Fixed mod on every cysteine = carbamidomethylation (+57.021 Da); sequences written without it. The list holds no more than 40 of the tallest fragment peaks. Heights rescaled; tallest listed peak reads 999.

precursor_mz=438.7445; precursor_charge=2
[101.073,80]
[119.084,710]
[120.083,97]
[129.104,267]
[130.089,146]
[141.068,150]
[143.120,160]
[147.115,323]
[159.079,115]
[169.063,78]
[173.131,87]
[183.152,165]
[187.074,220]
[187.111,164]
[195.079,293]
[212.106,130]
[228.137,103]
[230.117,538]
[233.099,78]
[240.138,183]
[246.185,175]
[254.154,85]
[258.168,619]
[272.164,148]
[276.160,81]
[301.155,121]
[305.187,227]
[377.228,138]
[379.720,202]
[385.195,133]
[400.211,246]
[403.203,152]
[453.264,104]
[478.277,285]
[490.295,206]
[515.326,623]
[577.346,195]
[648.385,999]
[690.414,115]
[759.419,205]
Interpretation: ADTVTLEK - 90%
PTMs: none | Molecular formula: C37H65N9O15 | Share of listed intensity explained: 17% | Bond coverage: 4 of 7 | Protein: Carbamoyl phosphate synthase large chain (carB, A0A1D2LXX8) | Protein positions: 415-422 | Species: Brochothrix thermosphacta | Stretches of unproven order: A1-D2, T3-V4, T5-L6
Ion assignments: 147.115 y1, 276.160 y2, 490.295 y4, 690.414 y6, 187.074 b2, 129.104 y1-H2O, 130.089 y1-NH3, 169.063 b2-H2O, 159.079 a2

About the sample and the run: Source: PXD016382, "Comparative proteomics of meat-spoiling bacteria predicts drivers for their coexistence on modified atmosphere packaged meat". Sample details: material: bacterial cells; medium: meat simulation medium; time: exponential growth phase. The proteins had been digested by trypsin. MS2 spectra: HCD, acquired on Q Exactive HF-X.